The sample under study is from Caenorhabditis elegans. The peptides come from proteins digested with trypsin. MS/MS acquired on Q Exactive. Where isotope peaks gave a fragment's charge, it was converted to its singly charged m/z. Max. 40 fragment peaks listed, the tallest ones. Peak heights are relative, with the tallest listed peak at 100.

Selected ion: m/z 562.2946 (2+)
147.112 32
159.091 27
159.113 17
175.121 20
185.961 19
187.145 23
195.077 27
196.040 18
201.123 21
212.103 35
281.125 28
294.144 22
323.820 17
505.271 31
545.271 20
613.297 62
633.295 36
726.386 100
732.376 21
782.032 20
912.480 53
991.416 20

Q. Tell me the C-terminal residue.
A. Lysine, symbol K.

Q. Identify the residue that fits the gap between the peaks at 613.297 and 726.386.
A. For a gap of 113.089, the match is leucine or isoleucine (L/I), with residue mass 113.084.

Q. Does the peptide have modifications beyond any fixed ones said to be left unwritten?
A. No reportable modification.

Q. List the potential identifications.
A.
1) NPSVLSTFMK: 99%

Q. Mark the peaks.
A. 726.386 y6; 613.297 y5; 912.480 y8; 212.103 b2; 147.112 y1; 505.271 y9++; 281.125 b3-H2O; 195.077 b2-NH3; 201.123 internal-LS

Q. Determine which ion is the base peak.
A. The identity of the m/z 726.386 peak is y6: the last 6 residues (LSTFMK), charge 1+.